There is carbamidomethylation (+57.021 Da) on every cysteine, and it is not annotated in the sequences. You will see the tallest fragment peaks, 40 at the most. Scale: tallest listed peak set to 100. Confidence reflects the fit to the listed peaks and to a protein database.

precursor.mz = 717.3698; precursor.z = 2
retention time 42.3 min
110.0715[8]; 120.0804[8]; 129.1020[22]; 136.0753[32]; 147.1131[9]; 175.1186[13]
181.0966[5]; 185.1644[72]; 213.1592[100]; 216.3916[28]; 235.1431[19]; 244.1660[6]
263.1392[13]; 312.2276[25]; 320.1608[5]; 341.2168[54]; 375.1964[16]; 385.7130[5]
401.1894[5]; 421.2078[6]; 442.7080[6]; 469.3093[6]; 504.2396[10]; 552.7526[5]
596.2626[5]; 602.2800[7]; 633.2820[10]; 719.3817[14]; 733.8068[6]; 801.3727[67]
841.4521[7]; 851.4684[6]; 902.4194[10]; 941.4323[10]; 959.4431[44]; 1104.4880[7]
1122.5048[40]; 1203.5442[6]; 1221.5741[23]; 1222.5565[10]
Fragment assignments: y1-18 129.1020, Imm-Y 136.0753, y1 147.1131, a2 185.1644, b2 213.1592, int(VY-28) 235.1431, int(VY) 263.1392, b3 312.2276, int(VYG) 320.1608, y5 375.1964, y9^2+ 401.1894, int(VYGT) 421.2078, y10-18^2+ 442.7080, y6 504.2396, y12-18^2+ 552.7526, y13-18^2+ 602.2800, y7 633.2820, y9 801.3727, y10 902.4194, y11-18 941.4323, y11 959.4431, y12-18 1104.4880, y12 1122.5048, y13 1221.5741
Candidate: VIVYGTPAEEGGGGK - 0.99
Formula: C63H100N16O22
Precursor mass error: +3.7 ppm
Matched intensity: 75%
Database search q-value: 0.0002
Measured neutral mass: 1432.725 Da

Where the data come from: Enzyme used for proteolysis: trypsin. The measurements used Q Exactive HF-X as the mass spectrometer and HCD for fragmentation.